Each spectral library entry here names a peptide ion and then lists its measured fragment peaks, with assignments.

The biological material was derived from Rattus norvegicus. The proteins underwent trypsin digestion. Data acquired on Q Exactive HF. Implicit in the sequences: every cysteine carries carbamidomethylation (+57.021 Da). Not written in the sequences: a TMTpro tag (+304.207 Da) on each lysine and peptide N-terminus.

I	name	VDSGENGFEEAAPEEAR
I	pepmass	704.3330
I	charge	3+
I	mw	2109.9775
120.081,0.788 (imm. F)
175.119,0.130 (y1)
177.102,0.082
241.082,0.060 (EE-H2O internal)
246.156,0.171 (y2)
259.092,0.086 (EE internal)
274.118,0.061
277.118,0.063 (FE internal)
323.225,0.077
356.145,0.061 (PEE internal)
375.198,0.082 (y3)
404.283,0.173 (b1)
451.320,0.076
473.232,0.070
504.240,0.060 (y4)
519.309,0.238 (b2)
584.267,0.099 (y5-NH3)
601.294,0.929 (y5)
606.342,0.166 (b3)
645.352,0.098 (b4-H2O)
663.363,0.292 (b4)
672.330,0.472 (y6)
743.368,0.558 (y7)
764.411,0.092 (a5)
774.395,0.060 (b5-H2O)
784.452,0.111
792.405,0.549 (b5)
814.397,0.149
854.399,0.077 (y8-H2O)
872.410,0.440 (y8)
906.447,0.202 (b6)
945.458,0.088 (b7-H2O)
963.469,1.000 (b7)
983.441,0.111 (y9-H2O)
1001.453,0.529 (y9)
1065.517,0.081
1082.543,0.065 (a8)
1093.511,0.069 (b8-NH3)
1110.538,0.117 (b8)
1148.521,0.079 (y10)
Posterior probability: 99%

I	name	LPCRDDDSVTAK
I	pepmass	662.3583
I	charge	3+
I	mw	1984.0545
110.071,0.070
230.170,0.092
233.180,0.060
305.214,0.113 (tag ion)
323.225,0.111
390.303,0.061 (a1)
418.298,0.221 (b1)
451.320,0.161 (y1)
522.357,0.083 (y2)
623.405,0.138 (y3)
809.505,0.155 (y5)
924.533,0.055 (y6)
1016.427,0.091
1019.439,0.127
1061.537,0.140 (b6)
1176.563,0.341 (b7)
1263.594,0.071 (b8)
1334.671,0.085 (a9)
1362.667,0.070 (b9)
1407.635,0.103
1463.713,0.075 (b10)
1534.746,0.061 (b11)
1567.769,0.125 (y11)
1646.765,0.058
1652.787,0.075
1664.788,0.253
1670.809,0.255
1697.982,0.110
1699.803,0.051
1701.995,0.080
1755.899,0.072
1761.983,0.060
1765.996,0.063
1806.909,0.087
1824.926,0.646
1827.936,1.000
1854.930,0.099
1858.118,0.095
1922.118,0.068
1985.063,0.976 (prec)
Posterior probability: 99%

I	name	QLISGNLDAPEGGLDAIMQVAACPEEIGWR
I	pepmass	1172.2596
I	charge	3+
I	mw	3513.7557
175.119,0.065 (y1)
227.102,0.059 (PE internal)
260.106,0.051 (MQ internal)
284.124,0.044 (DAP internal)
341.145,0.064 (PEGG internal)
418.219,0.125 (y3)
433.273,0.072 (b1)
454.229,0.043 (PEGGL internal)
531.304,0.082 (y4)
546.357,0.108 (b2)
551.246,0.047
569.256,0.250 (PEGGLD internal)
622.283,0.039
640.293,0.168
659.441,0.267 (b3)
660.346,0.059 (y5)
746.473,0.089 (b4)
753.377,0.057
803.494,0.040 (b5)
886.441,0.428 (y7)
917.537,0.144 (b6)
1012.476,0.036
1030.621,0.187 (b7)
1046.472,0.361 (y8)
1117.509,0.342 (y9)
1128.625,0.035 (b8-NH3)
1145.648,0.453 (b8)
1188.546,0.570 (y10)
1199.661,0.070 (b9-NH3)
1216.685,1.000 (b9)
1287.615,0.233 (y11)
1398.650,0.052 (y12-NH3)
1415.673,0.161 (y12)
1442.781,0.084 (b11)
1546.713,0.280 (y13)
1556.825,0.060 (b13)
1659.797,0.064 (y14)
1669.912,0.036 (b14)
1784.934,0.035 (b15)
1855.972,0.062 (b16)
Posterior probability: 99%

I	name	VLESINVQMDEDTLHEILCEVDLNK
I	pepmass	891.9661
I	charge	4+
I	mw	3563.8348
110.071,0.110 (imm. H)
186.123,0.073
201.123,0.142 (SI internal)
228.134,0.117 (IN internal)
290.080,0.150 (CE internal)
305.214,0.136 (tag ion)
388.288,0.148
404.283,0.183 (b1)
451.320,0.494 (y1)
504.176,0.113 (QMDE internal)
517.367,0.150 (b2)
548.337,0.113 (y2-NH3)
564.360,0.070
565.363,1.000 (y2)
646.410,0.348 (b3)
678.447,0.359 (y3)
715.431,0.402 (b4-H2O)
733.442,0.669 (b4)
776.447,0.088 (y4-NH3)
793.474,0.626 (y4)
828.515,0.275 (b5-H2O)
846.525,0.434 (b5)
960.568,0.621 (b6)
971.378,0.068
1059.637,0.492 (b7)
1187.696,0.102 (b8)
1318.737,0.070 (b9)
2029.023,0.246 (b15)
2129.069,0.105
2140.044,0.142 (b16-H2O)
2158.066,0.865 (b16)
2242.152,0.094
2253.127,0.109 (b17-H2O)
2271.149,0.646 (b17)
2377.152,0.068
2383.231,0.407
2452.257,0.080
2543.263,0.101
2672.305,0.185
2886.400,0.126
Posterior probability: 99%

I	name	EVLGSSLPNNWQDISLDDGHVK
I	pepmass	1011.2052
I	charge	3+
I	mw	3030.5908
110.071,0.105 (imm. H)
159.092,0.132 (imm. W)
212.103,0.109 (PN internal)
305.214,0.075 (tag ion)
323.225,0.074
326.146,0.193 (PNN internal)
348.257,0.083
434.257,0.205 (b1)
451.320,0.510 (y1)
512.226,0.076 (PNNW internal)
533.325,0.270 (b2)
550.388,0.359 (y2)
646.409,0.312 (b3)
679.454,0.118
687.447,0.179 (y3)
703.430,0.155 (b4)
738.285,0.102
744.469,0.363 (y4)
755.311,0.209 (PNNWQD internal)
790.463,0.228 (b5)
841.476,0.081
859.490,0.613 (y5)
877.495,0.647 (b6)
962.585,0.177 (a7)
972.569,0.522 (b7-H2O)
974.521,0.335 (y6)
990.579,1.000 (b7)
1087.607,0.250 (y7)
1174.638,0.691 (y8)
1201.676,0.107 (b9)
1287.724,0.281 (y9)
1315.718,0.216 (b10)
1402.750,0.257 (y10)
1501.797,0.181 (b11)
1513.784,0.111 (y11-NH3)
1530.809,0.149 (y11)
1727.855,0.087 (b13-NH3)
2023.998,0.095
2042.026,0.209 (y15)
3031.591,0.189 (prec)
Posterior probability: 99%